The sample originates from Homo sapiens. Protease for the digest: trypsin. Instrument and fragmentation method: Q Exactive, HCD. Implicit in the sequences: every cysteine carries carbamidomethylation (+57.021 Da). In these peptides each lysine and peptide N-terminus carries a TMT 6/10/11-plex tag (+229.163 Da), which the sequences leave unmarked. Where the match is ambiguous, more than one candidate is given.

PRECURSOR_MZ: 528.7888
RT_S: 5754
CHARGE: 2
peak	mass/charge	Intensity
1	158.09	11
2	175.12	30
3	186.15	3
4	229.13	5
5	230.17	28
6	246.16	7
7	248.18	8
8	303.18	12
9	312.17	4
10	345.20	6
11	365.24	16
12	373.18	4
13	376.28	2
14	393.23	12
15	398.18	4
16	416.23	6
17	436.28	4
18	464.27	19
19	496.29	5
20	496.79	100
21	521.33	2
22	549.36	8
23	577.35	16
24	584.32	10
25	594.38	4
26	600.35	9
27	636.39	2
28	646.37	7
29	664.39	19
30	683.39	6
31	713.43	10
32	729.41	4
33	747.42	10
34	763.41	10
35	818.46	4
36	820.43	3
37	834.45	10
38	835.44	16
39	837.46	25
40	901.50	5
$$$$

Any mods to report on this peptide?
Yes, it bears oxidation on M5.

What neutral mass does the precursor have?
Result 1055.563 Da; calc: (m/z − 1.00728) × 2.

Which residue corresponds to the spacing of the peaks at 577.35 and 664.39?
The residue matching the gap of 87.04 is serine (S), residue mass 87.03.

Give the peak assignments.
y1-NH3 at 158.09, y1 at 175.12, y2-NH3 at 229.13, whole tag at 230.17, y2 at 246.16, a1 at 365.24, b1 at 393.23, a2 at 436.28, b2 at 464.27, precursor-CH4SO 2+ at 496.79, a3 at 549.36, b3 at 577.35, y6-CH4SO at 600.35, a4 at 636.39, b4-H2O at 646.37, b4 at 664.39, b5-CH4SO at 747.42, b6-CH4SO at 818.46

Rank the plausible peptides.
YAISM(ox)AR - 0.99

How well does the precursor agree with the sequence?
The deviation from the calculated m/z of 528.7891 is -0.6 ppm.